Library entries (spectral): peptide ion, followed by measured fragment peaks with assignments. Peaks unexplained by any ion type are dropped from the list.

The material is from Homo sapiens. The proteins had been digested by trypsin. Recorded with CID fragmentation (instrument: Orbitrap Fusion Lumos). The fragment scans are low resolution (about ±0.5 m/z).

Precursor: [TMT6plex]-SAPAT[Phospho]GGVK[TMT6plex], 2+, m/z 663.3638
317.24	31	b1
360.25	23	a2
376.28	36	y1
388.30	67	b2
532.54	13	y3
556.31	14	b4
571.31	12	y4-H2O
589.36	73	y4
654.37	100	precursor-H2O++
672.51	20	y5-H3PO4
840.42	94	y7-H3PO4
852.45	17	b8-H3PO4
911.47	15	y8-H3PO4
938.42	18	y7
ID confidence: 0.99